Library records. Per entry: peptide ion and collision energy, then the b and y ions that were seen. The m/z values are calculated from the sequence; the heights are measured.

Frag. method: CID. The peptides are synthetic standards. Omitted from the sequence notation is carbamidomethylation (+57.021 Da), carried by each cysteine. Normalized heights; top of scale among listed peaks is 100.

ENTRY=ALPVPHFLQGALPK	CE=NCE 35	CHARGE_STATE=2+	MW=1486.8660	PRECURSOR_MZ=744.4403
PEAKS
244.166/4.7 y2
282.181/5.1 b3
357.250/1.2 y3
363.729/0.3 y7++
381.250/3.9 b4
428.287/0.7 y4
437.263/0.7 y8++
438.261/0.3 b8++
478.302/1.0 b5
485.308/3.3 y5
502.290/1.4 b9++
505.793/1.4 y9++
554.319/69.5 y10++
566.319/1.3 b11++
603.853/0.8 y11++
613.367/4.2 y6
615.361/1.7 b6
622.861/1.5 b12++
652.380/100.0 y12++
671.388/1.6 b13++
708.922/2.9 y13++
726.451/9.9 y7
762.430/1.7 b7
873.519/6.6 y8
875.514/1.4 b8
1003.572/2.8 b9
1010.578/3.0 y9
1060.594/4.4 b10
1107.631/65.5 y10
1131.631/2.7 b11
1206.699/2.3 y11
1244.715/14.3 b12
1303.752/5.5 y12
1341.768/1.3 b13
END

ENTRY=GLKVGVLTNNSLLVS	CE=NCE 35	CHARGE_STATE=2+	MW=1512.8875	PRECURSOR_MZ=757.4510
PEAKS
299.208/4.4 b3
318.202/2.1 y3
398.276/9.5 b4
431.286/0.8 y4
455.298/2.5 b5
518.318/0.7 y5
542.311/3.6 b11++
554.366/40.3 b6
598.854/11.5 b12++
632.361/4.0 y6
655.396/29.3 b13++
667.450/32.7 b7
672.398/3.5 y13++
704.930/100.0 b14++
728.940/10.9 y14++
746.404/2.8 y7
768.498/8.4 b8
847.452/12.5 y8
882.541/5.6 b9
960.536/17.3 y9
996.584/5.7 b10
1059.604/2.1 y10
1083.616/5.4 b11
1116.626/5.2 y11
1196.700/23.9 b12
1215.694/11.3 y12
1309.784/22.4 b13
1343.789/0.6 y13
1408.852/0.2 b14
END

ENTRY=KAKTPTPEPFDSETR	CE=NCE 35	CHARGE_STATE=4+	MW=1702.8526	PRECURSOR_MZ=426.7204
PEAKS
164.621/0.1 b3++
175.119/4.5 y1
176.116/0.8 b5+++
200.139/1.2 b2
203.108/1.8 y3++
215.145/0.6 b4++
242.150/1.4 b7+++
246.624/17.1 y4++
276.167/39.8 y2
285.164/1.2 b8+++
304.138/11.5 y5++
314.195/8.6 b6++
317.515/2.1 b9+++
328.234/4.3 b3
366.538/14.1 b10+++
377.672/1.9 y6++
404.880/65.4 b11+++
405.209/65.4 y3
426.198/0.1 y7++
427.243/3.8 b8++
429.282/1.0 b4
433.891/13.1 b12+++
475.769/100.0 b9++
476.905/23.4 b13+++
492.241/27.1 y4
510.588/4.3 b14+++
525.927/30.1 y14+++
539.246/2.0 y9++
549.303/46.8 b10++
606.817/32.1 b11++
607.268/55.1 y5
627.382/4.5 b6
638.296/1.0 y11++
650.333/7.2 b12++
714.854/0.4 b13++
724.435/1.4 b7
754.337/0.9 y6
765.378/0.3 b14++
853.478/0.4 b8
END